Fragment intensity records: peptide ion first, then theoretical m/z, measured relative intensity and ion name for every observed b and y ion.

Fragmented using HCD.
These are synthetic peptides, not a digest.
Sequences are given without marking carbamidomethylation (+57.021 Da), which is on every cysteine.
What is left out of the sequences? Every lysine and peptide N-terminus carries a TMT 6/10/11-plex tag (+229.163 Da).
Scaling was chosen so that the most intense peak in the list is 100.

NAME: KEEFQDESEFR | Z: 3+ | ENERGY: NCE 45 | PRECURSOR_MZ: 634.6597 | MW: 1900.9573
| mz | INTENSITY | Annotation |
| ---: | ---: | ---: |
| 175.119 | 77 | y1 |
| 294.218 | 10 | b1++ |
| 322.187 | 100 | y2 |
| 358.739 | 27 | b2++ |
| 423.260 | 52 | b3++ |
| 451.230 | 6 | y3 |
| 496.794 | 18 | b4++ |
| 538.262 | 29 | y4 |
| 560.824 | 19 | b5++ |
| 587.428 | 5 | b1 |
| 618.337 | 87 | b6++ |
| 667.305 | 56 | y5 |
| 682.859 | 17 | b7++ |
| 716.471 | 5 | b2 |
| 726.375 | 4 | b8++ |
| 782.332 | 15 | y6 |
| 790.896 | 1 | b9++ |
| 845.513 | 7 | b3 |
| 864.430 | 2 | b10++ |
| 910.390 | 8 | y7 |
| 992.582 | 3 | b4 |
| 1057.458 | 14 | y8 |
| 1120.640 | 1 | b5 |
| 1186.501 | 8 | y9 |
| 1235.667 | 3 | b6 |
| 1315.544 | 7 | y10 |

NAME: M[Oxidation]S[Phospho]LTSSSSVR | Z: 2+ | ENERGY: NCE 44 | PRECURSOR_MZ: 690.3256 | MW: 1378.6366
| mz | INTENSITY | Annotation |
| ---: | ---: | ---: |
| 175.119 | 100 | y1 |
| 274.187 | 13 | y2 |
| 361.219 | 12 | y3 |
| 377.206 | 6 | b1 |
| 448.251 | 12 | y4 |
| 535.283 | 13 | y5 |
| 622.315 | 23 | y6 |
| 723.363 | 15 | y7 |
| 836.447 | 18 | y8 |

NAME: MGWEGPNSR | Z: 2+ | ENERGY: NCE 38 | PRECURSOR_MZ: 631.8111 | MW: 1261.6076
| mz | INTENSITY | Annotation |
| ---: | ---: | ---: |
| 175.119 | 44 | y1 |
| 262.151 | 14 | y2 |
| 361.211 | 37 | b1 |
| 376.194 | 1 | y3 |
| 418.232 | 32 | b2 |
| 473.247 | 10 | y4 |
| 530.268 | 100 | y5 |
| 604.311 | 40 | b3 |
| 659.311 | 12 | y6 |
| 733.354 | 48 | b4 |
| 790.376 | 41 | b5 |
| 845.390 | 7 | y7 |
| 902.411 | 30 | y8 |
| 1001.471 | 7 | b7 |

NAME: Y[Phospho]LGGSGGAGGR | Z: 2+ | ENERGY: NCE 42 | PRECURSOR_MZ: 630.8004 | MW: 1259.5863
| mz | INTENSITY | Annotation |
| ---: | ---: | ---: |
| 175.119 | 100 | y1 |
| 232.140 | 21 | y2 |
| 289.162 | 22 | y3 |
| 360.199 | 12 | y4 |
| 417.220 | 14 | y5 |
| 473.200 | 88 | b1 |
| 474.242 | 10 | y6 |
| 561.274 | 16 | y7 |
| 586.284 | 24 | b2 |
| 618.295 | 19 | y8 |
| 643.305 | 17 | b3 |
| 675.317 | 53 | y9 |
| 700.327 | 23 | b4 |
| 788.401 | 45 | y10 |
| 844.380 | 11 | b6 |
| 901.402 | 39 | b7 |
| 972.439 | 17 | b8 |
| 1029.460 | 10 | b9 |
| 1086.482 | 20 | b10 |

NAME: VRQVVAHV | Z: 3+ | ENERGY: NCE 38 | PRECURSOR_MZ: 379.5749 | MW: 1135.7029
| mz | INTENSITY | Annotation |
| ---: | ---: | ---: |
| 118.086 | 16 | y1 |
| 243.174 | 17 | b2++ |
| 255.145 | 22 | y2 |
| 307.203 | 41 | b3++ |
| 326.182 | 6 | y3 |
| 329.239 | 11 | b1 |
| 356.737 | 69 | b4++ |
| 406.271 | 100 | b5++ |
| 425.251 | 4 | y4 |
| 441.790 | 59 | b6++ |
| 485.340 | 10 | b2 |
| 613.398 | 3 | b3 |
| 712.467 | 16 | b4 |
| 811.535 | 23 | b5 |
| 882.572 | 11 | b6 |

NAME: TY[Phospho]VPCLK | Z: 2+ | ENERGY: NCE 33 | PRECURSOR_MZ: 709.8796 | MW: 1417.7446
| mz | INTENSITY | Annotation |
| ---: | ---: | ---: |
| 331.218 | 12 | b1 |
| 376.276 | 37 | y1 |
| 489.360 | 22 | y2 |
| 574.248 | 22 | b2 |
| 649.390 | 4 | y3 |
| 673.316 | 61 | b3 |
| 746.443 | 100 | y4 |
| 845.512 | 10 | y5 |
| 930.399 | 8 | b5 |
| 1043.483 | 11 | b6 |
| 1088.541 | 6 | y6 |